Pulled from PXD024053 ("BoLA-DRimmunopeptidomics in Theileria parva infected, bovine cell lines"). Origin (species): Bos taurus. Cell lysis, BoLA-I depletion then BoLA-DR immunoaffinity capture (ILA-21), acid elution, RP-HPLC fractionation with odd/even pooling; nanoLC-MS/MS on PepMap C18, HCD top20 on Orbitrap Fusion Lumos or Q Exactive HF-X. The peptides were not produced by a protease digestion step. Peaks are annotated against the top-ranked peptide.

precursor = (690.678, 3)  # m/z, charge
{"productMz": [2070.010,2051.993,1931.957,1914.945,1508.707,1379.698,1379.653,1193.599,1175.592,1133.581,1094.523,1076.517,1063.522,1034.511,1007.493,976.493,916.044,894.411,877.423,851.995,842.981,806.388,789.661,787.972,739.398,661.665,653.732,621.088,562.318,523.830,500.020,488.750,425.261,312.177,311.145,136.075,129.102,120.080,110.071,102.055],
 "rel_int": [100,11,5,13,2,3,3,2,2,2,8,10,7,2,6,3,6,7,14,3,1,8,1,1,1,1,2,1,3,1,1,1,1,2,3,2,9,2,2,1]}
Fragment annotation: 312.177 [y2+]; 425.261 [y3+]; 562.318 [y4+]; 806.388 [y6+]; 877.423 [y7+]; 976.493 [y8+]; 488.750 [y8++]; 1063.522 [y9+]; 661.665 [y17+++]; 894.411 [b8+]; 1007.493 [b9+]; 1094.523 [b10+]; 1193.599 [b11+]; 1379.653 [b13+]; 1508.707 [b14+]; 1914.945 [b17+]; 1076.517 [b10-H2O+]; 1175.592 [b11-H2O+]; 2070.010 [precursor+]; 102.055 [immonium E]; 110.071 [immonium H]; 136.075 [immonium Y]
Matches:
  SPSMRATYLSVADEHLRH - 99%
Mods: none; Chemical formula: C88H140N28O28S; Calculated mass: 2069.0113 Da; Matched intensity: 79%; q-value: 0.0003; Protein: Protein tweety homolog (TTYH2, A7YWH0); Organism: Bos taurus; Order taken from the database: P2-Y8